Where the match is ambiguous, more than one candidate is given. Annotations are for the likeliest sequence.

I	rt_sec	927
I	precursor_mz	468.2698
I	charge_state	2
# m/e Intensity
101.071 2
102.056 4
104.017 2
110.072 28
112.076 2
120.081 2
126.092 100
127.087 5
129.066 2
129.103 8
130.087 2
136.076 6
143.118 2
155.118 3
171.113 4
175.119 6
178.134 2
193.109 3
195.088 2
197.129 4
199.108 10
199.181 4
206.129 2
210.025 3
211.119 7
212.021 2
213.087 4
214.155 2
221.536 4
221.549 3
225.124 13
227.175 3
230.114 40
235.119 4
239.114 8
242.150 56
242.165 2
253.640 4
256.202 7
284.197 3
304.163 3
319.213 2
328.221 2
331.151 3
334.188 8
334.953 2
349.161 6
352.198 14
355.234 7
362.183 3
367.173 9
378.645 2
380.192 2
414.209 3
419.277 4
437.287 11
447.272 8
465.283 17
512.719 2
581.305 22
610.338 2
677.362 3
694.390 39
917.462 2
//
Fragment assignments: 175.119 = y1, 581.305 = y4, 694.390 = y5, 242.150 = b2, 355.234 = b3, 677.362 = y5-NH3, 225.124 = b2-NH3, 101.071 = a1, 214.155 = a2, 136.076 = Imm-Y
Candidate: QLIKDYR
P(correct): 0.80
Not ruled out: none in contention

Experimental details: Sample: Homo sapiens. Sample conditions: material: skin epidermis. Digestion of the proteins employed trypsin. MS/MS on Q Exactive, fragmentation by HCD.